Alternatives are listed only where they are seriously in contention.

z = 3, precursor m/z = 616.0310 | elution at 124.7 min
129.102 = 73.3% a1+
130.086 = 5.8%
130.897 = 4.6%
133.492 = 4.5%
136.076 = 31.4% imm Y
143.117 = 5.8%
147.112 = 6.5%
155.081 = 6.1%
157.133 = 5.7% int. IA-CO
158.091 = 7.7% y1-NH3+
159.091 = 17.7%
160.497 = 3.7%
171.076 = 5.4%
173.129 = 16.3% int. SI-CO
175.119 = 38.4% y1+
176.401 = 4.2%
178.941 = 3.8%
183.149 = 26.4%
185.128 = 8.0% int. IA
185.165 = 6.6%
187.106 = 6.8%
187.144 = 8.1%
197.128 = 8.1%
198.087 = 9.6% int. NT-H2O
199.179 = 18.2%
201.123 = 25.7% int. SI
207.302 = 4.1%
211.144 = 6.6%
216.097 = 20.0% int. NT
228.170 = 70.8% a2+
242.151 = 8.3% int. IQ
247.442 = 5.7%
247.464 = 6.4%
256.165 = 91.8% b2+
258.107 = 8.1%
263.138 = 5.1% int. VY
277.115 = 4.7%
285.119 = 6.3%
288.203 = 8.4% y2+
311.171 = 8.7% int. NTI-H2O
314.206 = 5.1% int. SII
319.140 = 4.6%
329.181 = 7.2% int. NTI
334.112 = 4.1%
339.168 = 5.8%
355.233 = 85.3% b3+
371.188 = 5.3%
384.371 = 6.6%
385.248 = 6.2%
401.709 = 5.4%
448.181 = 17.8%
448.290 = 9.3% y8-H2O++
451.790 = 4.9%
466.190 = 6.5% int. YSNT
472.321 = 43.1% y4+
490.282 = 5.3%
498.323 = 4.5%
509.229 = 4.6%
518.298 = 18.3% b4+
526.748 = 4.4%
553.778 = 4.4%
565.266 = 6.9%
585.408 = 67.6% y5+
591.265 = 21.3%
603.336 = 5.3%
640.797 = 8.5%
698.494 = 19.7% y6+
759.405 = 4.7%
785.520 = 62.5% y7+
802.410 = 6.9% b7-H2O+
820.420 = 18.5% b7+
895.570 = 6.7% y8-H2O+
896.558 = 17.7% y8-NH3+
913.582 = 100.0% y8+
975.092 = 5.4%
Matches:
- [+57.0215]-VVVYSNTIQSIIAIIR, probability 70%
Neutral mass: 1845.071 Da

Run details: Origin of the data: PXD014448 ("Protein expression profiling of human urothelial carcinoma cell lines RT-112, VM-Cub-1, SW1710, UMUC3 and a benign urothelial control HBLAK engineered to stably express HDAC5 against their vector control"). The material is from Homo sapiens. Recorded for this sample: strain: RT-112; material: cultured cells; genotype: HDAC5 overexpression (lentiviral); health: urothelial carcinoma; medium: DMEM GlutaMAX with 10% fetal calf serum. Digest: trypsin. The spectra come from Q Exactive, and fragmentation was by HCD.